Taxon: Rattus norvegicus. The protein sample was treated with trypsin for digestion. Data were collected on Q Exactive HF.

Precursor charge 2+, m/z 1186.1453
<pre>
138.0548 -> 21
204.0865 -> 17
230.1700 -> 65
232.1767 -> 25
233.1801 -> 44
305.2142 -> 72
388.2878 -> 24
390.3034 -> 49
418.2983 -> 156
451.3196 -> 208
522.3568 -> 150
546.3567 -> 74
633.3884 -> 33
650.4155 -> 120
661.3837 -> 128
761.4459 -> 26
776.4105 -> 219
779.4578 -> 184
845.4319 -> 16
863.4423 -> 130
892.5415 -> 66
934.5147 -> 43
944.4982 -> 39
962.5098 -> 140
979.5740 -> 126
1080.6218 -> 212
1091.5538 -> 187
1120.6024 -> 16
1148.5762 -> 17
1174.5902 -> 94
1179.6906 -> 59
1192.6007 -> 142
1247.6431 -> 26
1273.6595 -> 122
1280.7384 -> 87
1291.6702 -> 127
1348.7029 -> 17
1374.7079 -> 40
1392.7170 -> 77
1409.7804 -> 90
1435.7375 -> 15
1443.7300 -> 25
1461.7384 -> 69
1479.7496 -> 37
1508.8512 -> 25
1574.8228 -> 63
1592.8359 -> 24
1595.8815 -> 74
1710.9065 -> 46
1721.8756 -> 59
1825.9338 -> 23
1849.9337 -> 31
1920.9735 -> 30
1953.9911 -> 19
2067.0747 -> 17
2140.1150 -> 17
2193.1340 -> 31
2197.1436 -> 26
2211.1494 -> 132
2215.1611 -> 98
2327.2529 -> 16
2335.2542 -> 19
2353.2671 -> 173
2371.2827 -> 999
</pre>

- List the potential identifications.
  [+304.2071]-LQDDSVETVTSIEQAK[+304.2071]
How sure: confident, 99%
Lower-ranked matches: none found

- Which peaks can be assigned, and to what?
  - 305.2142: whole tag
- 390.3034: a1
- 418.2983: b1
- 451.3196: y1
- 522.3568: y2
- 546.3567: b2
- 633.3884: a3
- 650.4155: y3
- 661.3837: b3
- 761.4459: y4-H2O
- 776.4105: b4
- 779.4578: y4
- 845.4319: b5-H2O
- 863.4423: b5
- 892.5415: y5
- 934.5147: a6
- 944.4982: b6-H2O
- 962.5098: b6
- 979.5740: y6
- 1080.6218: y7
- 1091.5538: b7
- 1174.5902: b8-H2O
- 1179.6906: y8
- 1192.6007: b8
- 1273.6595: b9-H2O
- 1280.7384: y9
- 1291.6702: b9
- 1374.7079: b10-H2O
- 1392.7170: b10
- 1409.7804: y10
- 1461.7384: b11-H2O
- 1479.7496: b11
- 1508.8512: y11
- 1574.8228: b12-H2O
- 1592.8359: b12
- 1595.8815: y12
- 1710.9065: y13
- 1721.8756: b13
- 1825.9338: y14
- 1849.9337: b14
- 1920.9735: b15
- 1953.9911: y15
- 2371.2827: prec

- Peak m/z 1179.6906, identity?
  The signal at m/z 1179.6906 corresponds to y8, namely the last 8 residues (VTSIEQAK), charge 1+.

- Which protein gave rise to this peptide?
  Protein farnesyltransferase subunit beta (Fntb, Q02293), residues 35 to 50.